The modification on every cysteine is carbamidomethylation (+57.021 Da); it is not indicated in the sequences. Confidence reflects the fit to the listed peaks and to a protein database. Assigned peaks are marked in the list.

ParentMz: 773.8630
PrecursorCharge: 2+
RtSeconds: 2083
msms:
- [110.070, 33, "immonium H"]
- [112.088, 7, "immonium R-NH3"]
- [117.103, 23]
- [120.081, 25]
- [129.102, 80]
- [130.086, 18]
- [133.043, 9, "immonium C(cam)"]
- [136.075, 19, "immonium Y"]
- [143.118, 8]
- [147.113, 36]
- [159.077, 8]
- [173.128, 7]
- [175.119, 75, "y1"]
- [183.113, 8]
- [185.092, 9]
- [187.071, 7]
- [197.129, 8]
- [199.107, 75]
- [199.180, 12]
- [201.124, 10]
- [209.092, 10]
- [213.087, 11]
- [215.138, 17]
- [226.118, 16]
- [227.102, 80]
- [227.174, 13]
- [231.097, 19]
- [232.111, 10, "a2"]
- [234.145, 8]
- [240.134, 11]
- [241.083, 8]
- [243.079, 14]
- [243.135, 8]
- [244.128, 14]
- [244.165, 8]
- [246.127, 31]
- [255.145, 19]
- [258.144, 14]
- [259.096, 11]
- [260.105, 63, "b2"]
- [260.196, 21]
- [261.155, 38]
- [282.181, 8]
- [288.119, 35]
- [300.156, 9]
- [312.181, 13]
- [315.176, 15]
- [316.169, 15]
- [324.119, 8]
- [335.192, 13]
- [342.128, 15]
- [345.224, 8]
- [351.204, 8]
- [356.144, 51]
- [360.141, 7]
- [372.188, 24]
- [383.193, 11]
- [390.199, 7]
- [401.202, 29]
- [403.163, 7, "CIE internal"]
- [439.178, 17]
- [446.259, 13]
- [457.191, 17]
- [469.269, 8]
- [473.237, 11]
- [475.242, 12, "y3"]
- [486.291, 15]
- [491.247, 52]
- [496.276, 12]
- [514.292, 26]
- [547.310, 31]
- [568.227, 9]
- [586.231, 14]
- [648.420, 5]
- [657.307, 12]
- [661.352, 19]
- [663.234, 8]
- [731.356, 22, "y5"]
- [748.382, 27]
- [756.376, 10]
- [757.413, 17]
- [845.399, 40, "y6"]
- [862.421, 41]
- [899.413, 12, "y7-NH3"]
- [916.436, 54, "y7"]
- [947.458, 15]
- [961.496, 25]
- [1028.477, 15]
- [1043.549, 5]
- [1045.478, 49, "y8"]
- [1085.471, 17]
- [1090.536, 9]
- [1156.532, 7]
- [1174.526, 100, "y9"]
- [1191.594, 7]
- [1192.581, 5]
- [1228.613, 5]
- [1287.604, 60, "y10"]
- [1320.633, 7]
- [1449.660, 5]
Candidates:
  VCIEEANQQYHR (90%)
Modified residues: only the fixed ones; Formula: C64H99N21O22S; Cleavages seen: 8 of 11; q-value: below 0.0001; From protein: NADH dehydrogenase [ubiquinone] 1 beta subcomplex subunit 10 (G4VK46); Protein's organism: Schistosoma mansoni; Stretches of unproven order: V1-C2, Y10-H11

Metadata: This one is from Schistosoma mansoni. Proteins were subjected to digestion with trypsin.